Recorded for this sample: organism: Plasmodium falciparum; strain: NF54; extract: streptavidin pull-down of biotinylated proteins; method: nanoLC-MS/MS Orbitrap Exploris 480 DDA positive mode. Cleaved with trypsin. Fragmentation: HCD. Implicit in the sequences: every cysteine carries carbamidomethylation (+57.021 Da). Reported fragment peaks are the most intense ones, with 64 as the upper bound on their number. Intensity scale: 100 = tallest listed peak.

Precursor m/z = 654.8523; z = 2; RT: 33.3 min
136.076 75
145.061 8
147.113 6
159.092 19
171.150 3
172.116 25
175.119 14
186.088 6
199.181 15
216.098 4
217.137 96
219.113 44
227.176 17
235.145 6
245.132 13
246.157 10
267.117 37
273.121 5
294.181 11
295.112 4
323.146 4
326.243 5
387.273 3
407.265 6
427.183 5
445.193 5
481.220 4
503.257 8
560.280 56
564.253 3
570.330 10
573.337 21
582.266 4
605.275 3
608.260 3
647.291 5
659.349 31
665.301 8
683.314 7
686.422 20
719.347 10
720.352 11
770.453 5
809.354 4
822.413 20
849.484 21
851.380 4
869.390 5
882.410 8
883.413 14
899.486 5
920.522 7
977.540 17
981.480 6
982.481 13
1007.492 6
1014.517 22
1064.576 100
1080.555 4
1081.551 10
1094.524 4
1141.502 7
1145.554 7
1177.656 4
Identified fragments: y1 (175.119), y3 (387.273), y5 (573.337), y6 (686.422), y7 (849.484), y8 (920.522), y9 (977.540), y10 (1064.576), y11 (1177.656), b2 (245.132), b6-H2O (605.275), a2 (217.137), int SG (145.061), int SGA (216.098), immonium Y (136.076)
Suggested sequence: MISGAYLGEIVR, 0.99
Elemental formula: C58H97N15O17S
Intensity explained: 43%
Bonds covered: 9 of 11
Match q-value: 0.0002
Precursor neutral mass: 1307.690 Da
Stretches of unproven order: G8-E9, I10-V11
Probable co-eluting peptide: NAHSATTWSGQYVGGAEAR (3+), giving b2 (186.088), y2 (246.157), b3 (323.146), b5 (481.220), y5 (503.257), y6 (560.280), b6 (582.266), y7 (659.349), b7 (683.314), y8 (822.413), b8 (869.390), y10 (1007.492), y11 (1094.524), b11 (1141.502)